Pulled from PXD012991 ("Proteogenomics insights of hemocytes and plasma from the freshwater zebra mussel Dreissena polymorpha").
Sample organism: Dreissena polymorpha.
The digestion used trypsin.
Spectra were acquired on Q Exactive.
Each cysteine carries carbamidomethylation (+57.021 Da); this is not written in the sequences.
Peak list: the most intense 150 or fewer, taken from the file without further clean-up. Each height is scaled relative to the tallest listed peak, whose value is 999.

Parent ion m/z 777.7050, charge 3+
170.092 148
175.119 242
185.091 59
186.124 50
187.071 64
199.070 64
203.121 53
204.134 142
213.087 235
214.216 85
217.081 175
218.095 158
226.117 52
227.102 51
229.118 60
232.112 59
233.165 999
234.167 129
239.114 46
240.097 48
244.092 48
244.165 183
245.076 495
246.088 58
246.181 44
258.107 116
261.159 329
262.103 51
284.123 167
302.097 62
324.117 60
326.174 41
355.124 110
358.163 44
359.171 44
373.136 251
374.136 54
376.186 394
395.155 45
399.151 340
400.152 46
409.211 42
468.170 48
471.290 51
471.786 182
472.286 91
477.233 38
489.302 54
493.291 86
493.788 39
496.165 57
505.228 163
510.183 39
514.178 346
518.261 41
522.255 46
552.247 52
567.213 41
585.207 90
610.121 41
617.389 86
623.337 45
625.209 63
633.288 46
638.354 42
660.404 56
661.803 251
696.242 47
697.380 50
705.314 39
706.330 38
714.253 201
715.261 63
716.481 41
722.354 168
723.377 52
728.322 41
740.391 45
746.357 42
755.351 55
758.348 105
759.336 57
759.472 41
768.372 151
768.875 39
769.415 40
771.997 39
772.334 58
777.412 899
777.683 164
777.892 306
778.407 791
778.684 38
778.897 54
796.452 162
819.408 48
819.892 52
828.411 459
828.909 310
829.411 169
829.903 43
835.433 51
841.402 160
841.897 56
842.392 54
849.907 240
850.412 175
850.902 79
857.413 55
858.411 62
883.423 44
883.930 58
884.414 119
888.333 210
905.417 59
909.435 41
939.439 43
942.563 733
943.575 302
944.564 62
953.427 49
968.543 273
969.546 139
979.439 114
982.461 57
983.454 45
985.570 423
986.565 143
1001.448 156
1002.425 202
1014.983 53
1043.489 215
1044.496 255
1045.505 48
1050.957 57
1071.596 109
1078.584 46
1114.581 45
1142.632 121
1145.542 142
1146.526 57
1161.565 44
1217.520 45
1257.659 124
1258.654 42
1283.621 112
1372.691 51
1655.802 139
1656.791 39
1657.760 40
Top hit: no peptide assigned
Measured neutral mass: 2330.093 Da